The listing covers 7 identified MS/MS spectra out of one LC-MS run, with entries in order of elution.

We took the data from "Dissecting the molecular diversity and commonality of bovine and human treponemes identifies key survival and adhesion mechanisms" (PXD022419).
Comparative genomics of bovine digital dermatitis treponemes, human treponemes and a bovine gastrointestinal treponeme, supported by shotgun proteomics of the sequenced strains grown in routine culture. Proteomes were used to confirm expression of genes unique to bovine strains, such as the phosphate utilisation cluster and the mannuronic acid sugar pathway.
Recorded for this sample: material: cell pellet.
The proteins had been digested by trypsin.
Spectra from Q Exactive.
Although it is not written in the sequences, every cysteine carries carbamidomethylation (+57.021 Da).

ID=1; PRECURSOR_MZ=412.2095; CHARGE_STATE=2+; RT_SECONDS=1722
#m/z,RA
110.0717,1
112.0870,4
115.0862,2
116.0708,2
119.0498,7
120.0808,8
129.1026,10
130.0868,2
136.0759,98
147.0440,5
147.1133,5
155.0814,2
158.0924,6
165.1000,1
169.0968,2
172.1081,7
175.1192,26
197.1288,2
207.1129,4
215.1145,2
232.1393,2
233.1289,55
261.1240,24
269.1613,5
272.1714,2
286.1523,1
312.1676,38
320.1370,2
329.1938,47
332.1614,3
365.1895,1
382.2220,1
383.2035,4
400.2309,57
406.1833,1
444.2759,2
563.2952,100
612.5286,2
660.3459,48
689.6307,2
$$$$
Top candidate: YPYAPGR [secure, 99%]
Measured neutral mass: 822.404 Da
Identified fragments: 175.1192 [y1], 232.1393 [y2], 329.1938 [y3], 400.2309 [y4], 563.2952 [y5], 660.3459 [y6], 261.1240 [b2], 158.0924 [y1-NH3], 215.1145 [y2-NH3], 312.1676 [y3-NH3], 382.2220 [y4-H2O], 383.2035 [y4-NH3], 233.1289 [a2], 155.0814 [int(PG)], 169.0968 [int(AP)], 332.1614 [int(PYA)], 112.0870 [immonium R-NH3], 136.0759 [immonium Y]

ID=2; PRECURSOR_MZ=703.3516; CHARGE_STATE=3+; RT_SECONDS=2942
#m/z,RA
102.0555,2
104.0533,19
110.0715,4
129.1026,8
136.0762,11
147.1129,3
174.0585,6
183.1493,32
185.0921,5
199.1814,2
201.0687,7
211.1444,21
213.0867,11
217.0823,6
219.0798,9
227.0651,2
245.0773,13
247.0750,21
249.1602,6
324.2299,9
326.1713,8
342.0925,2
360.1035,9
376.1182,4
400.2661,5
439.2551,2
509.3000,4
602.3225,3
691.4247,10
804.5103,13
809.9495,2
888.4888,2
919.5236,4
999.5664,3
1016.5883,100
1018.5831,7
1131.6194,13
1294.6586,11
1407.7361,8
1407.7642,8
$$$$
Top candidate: MDEDPILYDPDIYKRPK [secure, 99%]
Measured neutral mass: 2107.033 Da
Identified fragments: 147.1129 [y1], 400.2661 [y3], 691.4247 [y5], 804.5103 [y6], 1016.5883 [y8], 1131.6194 [y9], 1407.7642 [y11], 247.0750 [b2], 376.1182 [b3], 129.1026 [y1-H2O], 999.5664 [y8-NH3], 219.0798 [a2], 183.1493 [int(PI-CO)], 185.0921 [int(DP-CO)], 211.1444 [int(PI)], 213.0867 [int(DP)], 217.0823 [int(DE-CO)], 227.0651 [int(DE-H2O)], 245.0773 [int(DE)], 324.2299 [int(PIL)], 326.1713 [int(DPI)], 342.0925 [int(DED-H2O)], 360.1035 [int(DED)], 439.2551 [int(DPIL)], 602.3225 [int(PILYD)], 102.0555 [immonium E], 104.0533 [immonium M], 136.0762 [immonium Y]

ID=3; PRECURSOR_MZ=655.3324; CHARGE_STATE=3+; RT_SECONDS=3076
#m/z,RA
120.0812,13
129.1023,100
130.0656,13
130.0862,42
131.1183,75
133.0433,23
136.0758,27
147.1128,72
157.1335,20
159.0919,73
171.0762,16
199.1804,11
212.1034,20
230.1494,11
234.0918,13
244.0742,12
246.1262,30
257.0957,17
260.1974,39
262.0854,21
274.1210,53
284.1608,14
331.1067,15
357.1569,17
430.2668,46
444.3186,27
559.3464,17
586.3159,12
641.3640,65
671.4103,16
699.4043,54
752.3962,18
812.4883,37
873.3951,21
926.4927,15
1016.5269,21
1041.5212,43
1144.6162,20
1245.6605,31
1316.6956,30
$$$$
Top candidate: ICTSWATKDENVDALIK [secure, 99%]
Measured neutral mass: 1962.975 Da
Identified fragments: 147.1128 [y1], 260.1974 [y2], 444.3186 [y4], 559.3464 [y5], 1016.5269 [y9], 1144.6162 [y10], 1245.6605 [y11], 1316.6956 [y12], 274.1210 [b2], 129.1023 [y1-H2O], 130.0862 [y1-NH3], 357.1569 [b3-H2O], 246.1262 [a2], 133.0433 [immonium C(cam)], 159.0919 [immonium W]

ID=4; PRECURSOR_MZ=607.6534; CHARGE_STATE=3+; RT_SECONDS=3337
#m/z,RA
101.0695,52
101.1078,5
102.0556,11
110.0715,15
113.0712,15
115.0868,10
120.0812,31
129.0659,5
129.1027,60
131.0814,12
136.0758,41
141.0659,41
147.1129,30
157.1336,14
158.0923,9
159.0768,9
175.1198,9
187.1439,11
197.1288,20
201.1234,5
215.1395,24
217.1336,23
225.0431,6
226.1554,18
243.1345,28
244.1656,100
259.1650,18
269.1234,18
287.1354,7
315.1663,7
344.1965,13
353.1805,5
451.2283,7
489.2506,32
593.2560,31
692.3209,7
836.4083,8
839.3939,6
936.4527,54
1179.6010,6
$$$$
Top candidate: GTQLEIPFVYDKADPK [probable, 90%]
Measured neutral mass: 1819.938 Da
Identified fragments: 147.1129 [y1], 244.1656 [y2], 836.4083 [y7], 1179.6010 [y10], 159.0768 [b2], 287.1354 [b3], 129.1027 [y1-H2O], 226.1554 [y2-H2O], 141.0659 [b2-H2O], 269.1234 [b3-H2O], 131.0814 [a2], 315.1663 [int(DKA)], 344.1965 [int(PFV)], 101.0695 [immonium Q], 101.1078 [immonium K], 102.0556 [immonium E], 120.0812 [immonium F], 136.0758 [immonium Y]

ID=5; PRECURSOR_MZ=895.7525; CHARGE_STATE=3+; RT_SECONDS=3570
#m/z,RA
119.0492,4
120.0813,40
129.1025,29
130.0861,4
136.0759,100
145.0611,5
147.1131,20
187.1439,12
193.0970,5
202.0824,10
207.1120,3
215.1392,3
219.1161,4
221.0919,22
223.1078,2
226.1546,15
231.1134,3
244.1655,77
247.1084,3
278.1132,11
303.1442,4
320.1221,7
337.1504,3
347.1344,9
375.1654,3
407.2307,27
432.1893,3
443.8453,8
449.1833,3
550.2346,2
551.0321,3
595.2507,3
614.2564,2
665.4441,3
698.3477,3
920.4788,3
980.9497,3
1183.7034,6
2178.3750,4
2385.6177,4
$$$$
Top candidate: YGGSFTISNSM(+15.99)EEAFKDADIVYPK [probable, 90%]
Measured neutral mass: 2684.236 Da
Identified fragments: 147.1131 [y1], 244.1655 [y2], 407.2307 [y3], 920.4788 [y8], 221.0919 [b2], 278.1132 [b3], 129.1025 [y1-H2O], 130.0861 [y1-NH3], 226.1546 [y2-H2O], 347.1344 [b4-H2O], 595.2507 [b6-H2O], 193.0970 [a2], 145.0611 [int(GS)], 187.1439 [int(TI-CO)], 202.0824 [int(SN)], 215.1392 [int(TI)], 120.0813 [immonium F], 136.0759 [immonium Y]

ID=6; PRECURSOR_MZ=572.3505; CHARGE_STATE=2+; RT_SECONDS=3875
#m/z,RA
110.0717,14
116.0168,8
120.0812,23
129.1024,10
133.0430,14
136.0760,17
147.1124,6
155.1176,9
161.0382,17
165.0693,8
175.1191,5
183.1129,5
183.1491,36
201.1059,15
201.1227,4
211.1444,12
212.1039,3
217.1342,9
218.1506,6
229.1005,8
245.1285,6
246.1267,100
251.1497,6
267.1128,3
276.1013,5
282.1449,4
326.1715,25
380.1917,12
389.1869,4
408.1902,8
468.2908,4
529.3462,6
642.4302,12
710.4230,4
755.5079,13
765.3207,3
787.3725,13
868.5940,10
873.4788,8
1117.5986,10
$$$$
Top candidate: M(+15.99)QLLLGILAR [probable, 90%]
Measured neutral mass: 1142.686 Da
Identified fragments: 175.1191 [y1], 529.3462 [y5], 642.4302 [y6], 755.5079 [y7], 868.5940 [y8], 276.1013 [b2], 389.1869 [b3], 212.1039 [b2-CH4SO]

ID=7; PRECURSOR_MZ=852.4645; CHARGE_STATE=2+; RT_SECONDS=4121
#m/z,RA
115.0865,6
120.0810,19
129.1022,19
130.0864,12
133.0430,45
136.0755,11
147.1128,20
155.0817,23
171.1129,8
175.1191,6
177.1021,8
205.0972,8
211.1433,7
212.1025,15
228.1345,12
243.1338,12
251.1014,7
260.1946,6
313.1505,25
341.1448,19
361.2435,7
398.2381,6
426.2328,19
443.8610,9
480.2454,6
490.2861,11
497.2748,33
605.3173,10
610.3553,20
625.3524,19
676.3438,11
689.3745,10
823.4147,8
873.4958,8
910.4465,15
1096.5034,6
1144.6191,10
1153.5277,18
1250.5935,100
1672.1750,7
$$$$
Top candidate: GFIEIDGVAIVEQSVK [probable, 90%]
Measured neutral mass: 1702.914 Da
Identified fragments: 147.1128 [y1], 689.3745 [y6], 873.4958 [y8], 1144.6191 [y11], 205.0972 [b2], 129.1022 [y1-H2O], 130.0864 [y1-NH3], 177.1021 [a2], 120.0810 [immonium F]
Likely also present: YSIPTNLAIVACPGGESFADETIK (3+, m/z 851.76): 251.1014 [b2], 260.1946 [y2], 361.2435 [y3], 490.2861 [y4], 605.3173 [y5], 823.4147 [y7], 910.4465 [y8], 1153.5277 [y11], 1250.5935 [y12]